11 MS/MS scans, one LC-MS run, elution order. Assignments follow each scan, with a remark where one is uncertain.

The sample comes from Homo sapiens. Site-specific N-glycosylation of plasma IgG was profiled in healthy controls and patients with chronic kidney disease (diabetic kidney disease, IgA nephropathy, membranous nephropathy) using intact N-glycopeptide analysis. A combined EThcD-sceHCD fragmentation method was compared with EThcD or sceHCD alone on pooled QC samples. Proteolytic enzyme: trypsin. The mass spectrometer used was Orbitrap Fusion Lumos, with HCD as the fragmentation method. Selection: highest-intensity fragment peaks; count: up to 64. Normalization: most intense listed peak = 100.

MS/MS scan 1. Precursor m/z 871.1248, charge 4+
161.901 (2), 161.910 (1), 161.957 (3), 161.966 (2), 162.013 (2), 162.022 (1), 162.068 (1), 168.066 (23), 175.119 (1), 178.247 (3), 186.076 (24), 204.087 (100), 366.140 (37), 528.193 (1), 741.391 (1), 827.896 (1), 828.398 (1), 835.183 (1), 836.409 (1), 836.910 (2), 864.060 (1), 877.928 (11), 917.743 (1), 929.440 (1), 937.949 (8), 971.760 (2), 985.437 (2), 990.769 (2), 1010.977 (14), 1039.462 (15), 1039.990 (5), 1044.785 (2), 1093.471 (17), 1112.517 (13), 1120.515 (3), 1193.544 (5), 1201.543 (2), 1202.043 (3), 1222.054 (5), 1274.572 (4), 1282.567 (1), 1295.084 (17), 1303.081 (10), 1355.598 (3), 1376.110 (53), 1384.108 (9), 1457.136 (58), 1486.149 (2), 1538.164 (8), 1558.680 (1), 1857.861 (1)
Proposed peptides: no confident match

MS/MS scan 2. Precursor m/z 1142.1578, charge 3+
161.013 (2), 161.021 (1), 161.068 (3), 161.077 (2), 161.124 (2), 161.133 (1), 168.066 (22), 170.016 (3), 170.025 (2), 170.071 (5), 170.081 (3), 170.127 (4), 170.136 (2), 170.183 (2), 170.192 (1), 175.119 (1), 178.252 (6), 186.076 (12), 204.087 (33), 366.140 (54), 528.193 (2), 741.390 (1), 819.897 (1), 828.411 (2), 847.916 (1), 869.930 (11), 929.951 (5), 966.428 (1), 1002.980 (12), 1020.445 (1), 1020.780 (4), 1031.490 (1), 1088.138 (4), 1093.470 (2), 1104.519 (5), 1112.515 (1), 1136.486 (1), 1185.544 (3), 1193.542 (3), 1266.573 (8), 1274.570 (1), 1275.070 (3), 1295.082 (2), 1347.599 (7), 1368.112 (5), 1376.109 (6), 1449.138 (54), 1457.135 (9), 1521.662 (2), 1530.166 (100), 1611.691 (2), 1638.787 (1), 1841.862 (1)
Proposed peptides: unassigned

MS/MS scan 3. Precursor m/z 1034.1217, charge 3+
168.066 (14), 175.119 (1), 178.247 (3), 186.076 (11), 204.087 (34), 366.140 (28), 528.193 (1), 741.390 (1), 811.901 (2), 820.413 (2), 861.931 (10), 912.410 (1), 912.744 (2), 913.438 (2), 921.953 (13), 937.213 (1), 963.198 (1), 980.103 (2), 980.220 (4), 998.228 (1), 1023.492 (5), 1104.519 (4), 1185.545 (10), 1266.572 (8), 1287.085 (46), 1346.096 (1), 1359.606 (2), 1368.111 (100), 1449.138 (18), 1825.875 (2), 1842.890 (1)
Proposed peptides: no reliable match

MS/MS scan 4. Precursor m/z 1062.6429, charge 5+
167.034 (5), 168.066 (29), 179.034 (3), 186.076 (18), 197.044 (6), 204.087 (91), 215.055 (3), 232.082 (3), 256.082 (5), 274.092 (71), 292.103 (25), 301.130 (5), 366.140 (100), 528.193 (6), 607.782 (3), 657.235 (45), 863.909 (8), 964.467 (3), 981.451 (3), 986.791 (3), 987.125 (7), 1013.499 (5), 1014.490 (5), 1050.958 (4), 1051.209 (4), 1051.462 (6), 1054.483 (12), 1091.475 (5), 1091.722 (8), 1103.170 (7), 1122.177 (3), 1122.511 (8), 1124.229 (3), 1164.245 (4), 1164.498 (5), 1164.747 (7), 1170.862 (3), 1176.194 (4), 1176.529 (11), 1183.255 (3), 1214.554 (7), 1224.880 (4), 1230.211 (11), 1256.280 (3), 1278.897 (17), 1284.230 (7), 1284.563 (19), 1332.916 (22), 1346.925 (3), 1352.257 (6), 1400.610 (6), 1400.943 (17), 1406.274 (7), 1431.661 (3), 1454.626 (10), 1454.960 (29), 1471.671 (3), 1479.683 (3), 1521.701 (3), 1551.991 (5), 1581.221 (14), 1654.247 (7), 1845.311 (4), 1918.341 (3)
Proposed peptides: unknown

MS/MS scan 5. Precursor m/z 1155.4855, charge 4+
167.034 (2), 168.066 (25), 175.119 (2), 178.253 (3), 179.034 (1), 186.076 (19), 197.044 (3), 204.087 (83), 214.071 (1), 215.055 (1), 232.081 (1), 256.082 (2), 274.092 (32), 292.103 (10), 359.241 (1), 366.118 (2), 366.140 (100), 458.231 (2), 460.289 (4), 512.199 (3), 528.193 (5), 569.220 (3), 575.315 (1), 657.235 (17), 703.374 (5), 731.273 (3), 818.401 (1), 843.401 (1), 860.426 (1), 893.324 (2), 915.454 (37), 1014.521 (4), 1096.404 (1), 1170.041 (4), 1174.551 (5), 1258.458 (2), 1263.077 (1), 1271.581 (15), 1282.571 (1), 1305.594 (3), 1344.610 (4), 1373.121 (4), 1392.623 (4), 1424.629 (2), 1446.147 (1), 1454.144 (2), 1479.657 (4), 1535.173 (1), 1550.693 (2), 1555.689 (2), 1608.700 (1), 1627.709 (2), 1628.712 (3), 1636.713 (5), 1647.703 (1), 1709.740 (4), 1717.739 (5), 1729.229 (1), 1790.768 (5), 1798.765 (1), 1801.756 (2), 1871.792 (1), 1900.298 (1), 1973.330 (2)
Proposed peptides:
* GLTFQQNASSMC(+57.02)VPDQDTAIR carrying about 2280 Da of N-glycan of unsettled composition: 0.90
Peaks accounted for: HexHexNAc oxonium at 366.14, HexNAc oxonium at 204.09, y8 at 915.45, HexNAc-2H2O oxonium at 168.07, HexNAc-H2O oxonium at 186.08, Y1^2 at 1271.58, y10 at 1174.55, b15 at 1636.71, Hex2HexNAc oxonium at 528.19, y6 at 703.37, y9 at 1014.52, Y2^2 at 1373.12, y13 at 1479.66, Y0^2 at 1170.04, y12 at 1392.62, Y1+Fuc^2 at 1344.61, y4 at 460.29, HexHexNAcFuc oxonium at 512.20, y11 at 1305.59, b13 at 1424.63, y8^2 at 458.23, y1 at 175.12, y14 at 1550.69, Y3^2 at 1454.14, y5 at 575.32, b8-17 at 843.40, b8 at 860.43, Y2+Fuc^2 at 1446.15, y15-17 at 1647.70, y7 at 818.40, y3 at 359.24, Y4^2 at 1535.17

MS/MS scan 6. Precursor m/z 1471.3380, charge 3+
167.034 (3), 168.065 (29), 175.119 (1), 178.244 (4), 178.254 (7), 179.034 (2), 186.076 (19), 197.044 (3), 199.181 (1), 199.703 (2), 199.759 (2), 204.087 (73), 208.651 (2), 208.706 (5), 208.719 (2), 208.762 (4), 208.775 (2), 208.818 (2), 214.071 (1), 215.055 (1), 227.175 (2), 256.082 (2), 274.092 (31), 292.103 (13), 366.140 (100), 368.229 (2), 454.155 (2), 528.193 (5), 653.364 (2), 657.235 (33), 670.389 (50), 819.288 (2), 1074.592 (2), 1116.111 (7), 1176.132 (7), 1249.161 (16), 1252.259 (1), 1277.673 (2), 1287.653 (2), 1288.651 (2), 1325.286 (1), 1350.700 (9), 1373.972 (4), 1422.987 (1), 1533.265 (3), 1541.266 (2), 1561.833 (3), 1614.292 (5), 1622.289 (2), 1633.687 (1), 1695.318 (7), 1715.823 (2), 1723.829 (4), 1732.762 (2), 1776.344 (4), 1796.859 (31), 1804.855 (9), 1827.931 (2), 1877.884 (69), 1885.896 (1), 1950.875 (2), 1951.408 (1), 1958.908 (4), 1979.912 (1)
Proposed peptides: no confident match

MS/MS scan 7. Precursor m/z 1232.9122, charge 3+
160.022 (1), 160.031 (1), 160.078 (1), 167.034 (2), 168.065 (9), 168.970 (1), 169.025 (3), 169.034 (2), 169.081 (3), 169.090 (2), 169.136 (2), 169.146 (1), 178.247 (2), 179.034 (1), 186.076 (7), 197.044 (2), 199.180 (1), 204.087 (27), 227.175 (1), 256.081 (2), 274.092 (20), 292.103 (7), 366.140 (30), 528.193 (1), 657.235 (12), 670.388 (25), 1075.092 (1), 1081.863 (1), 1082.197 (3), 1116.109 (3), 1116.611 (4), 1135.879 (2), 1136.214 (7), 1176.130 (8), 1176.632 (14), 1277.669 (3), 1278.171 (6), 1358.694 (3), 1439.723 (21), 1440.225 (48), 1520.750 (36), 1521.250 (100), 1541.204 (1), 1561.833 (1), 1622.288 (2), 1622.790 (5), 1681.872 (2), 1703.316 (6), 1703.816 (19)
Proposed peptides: no reliable match

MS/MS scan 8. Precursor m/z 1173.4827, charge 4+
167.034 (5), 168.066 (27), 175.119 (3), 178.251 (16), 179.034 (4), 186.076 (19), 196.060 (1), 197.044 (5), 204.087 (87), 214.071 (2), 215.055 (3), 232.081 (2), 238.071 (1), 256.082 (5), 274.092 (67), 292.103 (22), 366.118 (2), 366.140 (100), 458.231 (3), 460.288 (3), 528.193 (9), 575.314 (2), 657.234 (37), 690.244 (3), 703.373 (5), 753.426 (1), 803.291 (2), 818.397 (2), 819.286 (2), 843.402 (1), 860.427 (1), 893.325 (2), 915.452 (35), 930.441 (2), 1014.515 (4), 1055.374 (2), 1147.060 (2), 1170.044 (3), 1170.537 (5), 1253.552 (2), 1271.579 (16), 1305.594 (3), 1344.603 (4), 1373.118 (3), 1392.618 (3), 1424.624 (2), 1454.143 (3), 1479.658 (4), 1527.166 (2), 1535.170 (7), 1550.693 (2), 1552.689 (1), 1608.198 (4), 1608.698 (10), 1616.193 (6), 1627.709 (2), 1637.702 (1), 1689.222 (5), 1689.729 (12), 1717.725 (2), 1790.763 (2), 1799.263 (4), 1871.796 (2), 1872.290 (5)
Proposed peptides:
* GLTFQQN(+2350.83)ASSMC(+57.02)VPDQDTAIR as its M+1 isotope: 0.90
Calculated mass: 4688.8985 Da
Explained intensity: 81%
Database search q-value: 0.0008
Order not fixed by the main ion series: G1-N7, M11-C12, T18-I20
Peaks accounted for: HexHexNAc oxonium at 366.14, HexNAc oxonium at 204.09, NeuAc-H2O oxonium at 274.09, HexHexNAcNeuAc oxonium at 657.23, y8 at 915.45, HexNAc-2H2O oxonium at 168.07, NeuAc oxonium at 292.10, HexNAc-H2O oxonium at 186.08, Y1^2 at 1271.58, Hex2HexNAc oxonium at 528.19, Y4^2 at 1535.17, Y5^2 at 1616.19, Y0^2 isotope at 1170.54, y6 at 703.37, y13 at 1479.66, Y1+Fuc^2 at 1344.60, y9 at 1014.52, y4 at 460.29, Y3^2 at 1454.14, Y0^2 at 1170.04, y11 at 1305.59, Y2^2 at 1373.12, y12 at 1392.62, y1 at 175.12, y8^2 at 458.23, b13 at 1424.62, y5 at 575.31, y14 at 1550.69, y7 at 818.40, b9-17 at 930.44, b8-17 at 843.40, b8 at 860.43

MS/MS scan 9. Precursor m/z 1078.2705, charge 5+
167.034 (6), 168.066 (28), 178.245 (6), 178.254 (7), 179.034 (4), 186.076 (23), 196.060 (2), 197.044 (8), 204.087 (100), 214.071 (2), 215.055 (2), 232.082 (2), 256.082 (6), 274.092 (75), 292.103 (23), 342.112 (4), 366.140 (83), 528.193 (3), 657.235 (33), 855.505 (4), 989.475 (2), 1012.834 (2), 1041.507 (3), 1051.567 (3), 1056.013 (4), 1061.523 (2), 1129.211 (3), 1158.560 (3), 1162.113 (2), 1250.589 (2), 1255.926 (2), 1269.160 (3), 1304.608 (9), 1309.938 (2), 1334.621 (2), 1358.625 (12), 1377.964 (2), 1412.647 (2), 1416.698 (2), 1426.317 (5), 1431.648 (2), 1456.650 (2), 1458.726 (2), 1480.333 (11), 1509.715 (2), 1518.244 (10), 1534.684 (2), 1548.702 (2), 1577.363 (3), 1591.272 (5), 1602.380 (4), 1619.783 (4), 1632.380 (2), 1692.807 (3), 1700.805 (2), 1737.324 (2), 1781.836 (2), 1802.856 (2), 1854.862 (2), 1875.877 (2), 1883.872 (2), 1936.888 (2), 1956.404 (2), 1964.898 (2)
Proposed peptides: no peptide assigned

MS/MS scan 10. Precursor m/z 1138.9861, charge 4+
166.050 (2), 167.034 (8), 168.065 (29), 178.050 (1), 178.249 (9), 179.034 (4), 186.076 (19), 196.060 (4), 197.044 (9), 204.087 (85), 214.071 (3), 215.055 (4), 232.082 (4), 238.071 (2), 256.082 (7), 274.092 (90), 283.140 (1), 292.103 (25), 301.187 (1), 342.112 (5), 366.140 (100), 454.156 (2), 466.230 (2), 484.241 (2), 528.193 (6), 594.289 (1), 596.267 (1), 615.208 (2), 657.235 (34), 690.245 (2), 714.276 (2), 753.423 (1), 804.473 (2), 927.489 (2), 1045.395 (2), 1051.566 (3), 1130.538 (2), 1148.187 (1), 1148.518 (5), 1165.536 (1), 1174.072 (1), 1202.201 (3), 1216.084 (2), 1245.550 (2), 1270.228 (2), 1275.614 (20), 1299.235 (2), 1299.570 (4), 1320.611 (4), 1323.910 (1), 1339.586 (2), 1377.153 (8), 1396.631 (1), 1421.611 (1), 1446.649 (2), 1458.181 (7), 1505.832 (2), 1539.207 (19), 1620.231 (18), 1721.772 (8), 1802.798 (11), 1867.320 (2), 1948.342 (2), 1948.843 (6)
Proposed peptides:
* LAGKPTHVN(+2204.77)VSVVMAEVDGTC(+57.02)Y as its M+1 isotope: 0.90
Calculated mass: 4550.9072 Da
Explained intensity: 77%
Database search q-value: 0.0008
Order not fixed by the main ion series: L1-V8, N9-V13, M14-E16, D18-T20, C21-Y22
Peaks accounted for: HexHexNAc oxonium at 366.14, NeuAc-H2O oxonium at 274.09, HexNAc oxonium at 204.09, HexHexNAcNeuAc oxonium at 657.24, HexNAc-2H2O oxonium at 168.07, NeuAc oxonium at 292.10, Y1^2 at 1275.61, Y4^2 at 1539.21, HexNAc-H2O oxonium at 186.08, Y5^2 at 1620.23, Y2^2 at 1377.15, Y3^2 at 1458.18, Hex2HexNAc oxonium at 528.19, y2 at 342.11, y5 at 615.21, y6 at 714.28, b8 at 804.47, y9 at 1045.40, Y0^2 at 1174.07

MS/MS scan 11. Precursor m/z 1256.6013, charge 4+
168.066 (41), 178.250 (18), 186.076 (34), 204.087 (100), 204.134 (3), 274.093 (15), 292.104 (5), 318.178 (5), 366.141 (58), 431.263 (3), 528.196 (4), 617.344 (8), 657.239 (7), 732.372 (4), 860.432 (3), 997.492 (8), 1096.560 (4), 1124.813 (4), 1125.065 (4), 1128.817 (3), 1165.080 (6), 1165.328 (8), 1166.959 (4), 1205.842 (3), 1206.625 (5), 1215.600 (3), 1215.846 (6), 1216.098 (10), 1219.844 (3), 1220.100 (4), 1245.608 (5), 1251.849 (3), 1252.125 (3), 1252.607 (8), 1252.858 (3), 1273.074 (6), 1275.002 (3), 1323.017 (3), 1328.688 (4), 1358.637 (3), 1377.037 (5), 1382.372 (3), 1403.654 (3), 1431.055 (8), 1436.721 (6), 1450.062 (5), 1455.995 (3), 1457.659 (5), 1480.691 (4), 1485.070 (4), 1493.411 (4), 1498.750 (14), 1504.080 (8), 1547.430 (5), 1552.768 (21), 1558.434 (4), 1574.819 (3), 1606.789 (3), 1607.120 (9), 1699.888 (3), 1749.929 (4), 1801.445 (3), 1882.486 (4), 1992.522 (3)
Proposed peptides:
* TKPREEQFN(+1606.59)STFRVVSVLTVVHQDWLNGK as its M+2 isotope: 0.90
Calculated mass: 5020.3711 Da
Explained intensity: 52%
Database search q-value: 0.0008
Order not fixed by the main ion series: T1-V20, G28-K29
Peaks accounted for: HexNAc oxonium at 204.09, HexHexNAc oxonium at 366.14, HexNAc-2H2O oxonium at 168.07, HexNAc-H2O oxonium at 186.08, y8 at 997.49, y5 at 617.34, y3 at 318.18, Y1^3 at 1206.63, y9 at 1096.56, Y1+Fuc^2 at 1882.49, y6 at 732.37, Hex2HexNAc oxonium at 528.20, y4 at 431.26, Y2+Fuc^3 at 1323.02, Y4^3 at 1382.37, y2 at 204.13, y7 at 860.43